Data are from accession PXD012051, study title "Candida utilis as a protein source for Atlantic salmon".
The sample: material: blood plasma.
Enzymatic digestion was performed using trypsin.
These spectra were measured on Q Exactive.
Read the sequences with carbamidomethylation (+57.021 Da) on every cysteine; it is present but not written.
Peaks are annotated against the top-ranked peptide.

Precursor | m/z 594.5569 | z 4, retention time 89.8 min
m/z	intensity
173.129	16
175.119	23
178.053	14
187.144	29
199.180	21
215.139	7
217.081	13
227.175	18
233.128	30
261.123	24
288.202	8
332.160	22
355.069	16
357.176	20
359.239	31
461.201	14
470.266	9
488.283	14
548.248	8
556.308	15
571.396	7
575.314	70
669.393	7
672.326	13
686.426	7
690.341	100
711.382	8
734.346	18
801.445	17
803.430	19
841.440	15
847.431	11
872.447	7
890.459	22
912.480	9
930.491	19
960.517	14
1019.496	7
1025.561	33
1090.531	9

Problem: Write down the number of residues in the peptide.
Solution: It contains 21 residues.

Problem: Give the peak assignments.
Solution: 175.119 (y(1)), 217.081 (internal ES), 233.128 (internal PY-CO), 261.123 (internal PY), 288.202 (y(2)), 332.160 (internal APY), 357.176 (b(3)), 359.239 (y(3)), 461.201 (internal PYAE), 488.283 (y(4)), 575.314 (y(5)), 672.326 (y(6)-H2O), 690.341 (y(6)), 803.430 (y(7)), 841.440 (b(7)), 872.447 (y(8)-H2O), 890.459 (y(8)), 1019.496 (y(9)), 1025.561 (b(9)), 1090.531 (y(10))

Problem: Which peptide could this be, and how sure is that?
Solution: VEQLKQDLAPYAESLDSEALR [near certain]

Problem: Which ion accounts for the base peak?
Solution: m/z: 690.341 | Ion: y(6) | Description: the last 6 residues (DSEALR), charge 1+

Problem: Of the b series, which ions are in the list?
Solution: b3, b7 and b9.

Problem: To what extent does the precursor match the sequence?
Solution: That is an error of -1.3 ppm, since the calculated m/z is 594.5577.

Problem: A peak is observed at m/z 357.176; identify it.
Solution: You are looking at b(3) at m/z 357.176, which corresponds to the first 3 residues (VEQ), charge 1+.